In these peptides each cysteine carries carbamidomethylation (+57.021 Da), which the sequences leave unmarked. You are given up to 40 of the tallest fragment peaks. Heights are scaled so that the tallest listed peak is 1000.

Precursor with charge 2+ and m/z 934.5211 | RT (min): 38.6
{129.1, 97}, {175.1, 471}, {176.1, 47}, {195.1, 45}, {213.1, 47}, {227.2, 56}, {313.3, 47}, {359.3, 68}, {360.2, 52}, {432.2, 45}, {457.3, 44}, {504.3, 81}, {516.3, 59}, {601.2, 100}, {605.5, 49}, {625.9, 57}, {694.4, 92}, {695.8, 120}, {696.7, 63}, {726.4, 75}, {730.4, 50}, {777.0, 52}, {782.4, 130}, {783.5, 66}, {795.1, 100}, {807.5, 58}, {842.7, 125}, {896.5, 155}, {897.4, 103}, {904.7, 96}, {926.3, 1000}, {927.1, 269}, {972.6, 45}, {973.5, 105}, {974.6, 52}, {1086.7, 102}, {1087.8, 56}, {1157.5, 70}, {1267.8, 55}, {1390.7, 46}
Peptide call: RLVANVEGGNKELEALR
Confidence: 0.90
Also possible: -
Elemental formula: C79H138N26O26 | Matched intensity: 34% | Backbone bonds with an ion: 6 of 16 | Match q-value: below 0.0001 | Protein: Ketol-acid reductoisomerase (NADP(+)) (ilvC, A0QUX8) | Species: Mycolicibacterium smegmatis | Neutral mass: 1867.028 Da | Stretches of unproven order: R1-E7, N10-K11, L13-E14, A15-L16
Ions assigned:
* 175.1 = y_1
* 359.3 = y_3
* 601.2 = y_5
* 730.4 = y_6
* 972.6 = y_8
* 1086.7 = y_10
* 782.4 = b_7
* 896.5 = b_9
* 1267.8 = b_12
* 129.1 = a_1
* 783.5 = b_7 isotope
* 897.4 = b_9 isotope
* 1087.8 = y_10 isotope

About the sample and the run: Sample source (organism): Mycolicibacterium smegmatis. Sample conditions: material: whole cells; medium: Middlebrook 7H9; time: mid-exponential phase (OD600 0.8); genotype: wild type. Cleavage enzyme: trypsin. Spectra were acquired on Orbitrap Fusion. MS2 resolution: low (0.5 m/z tolerance).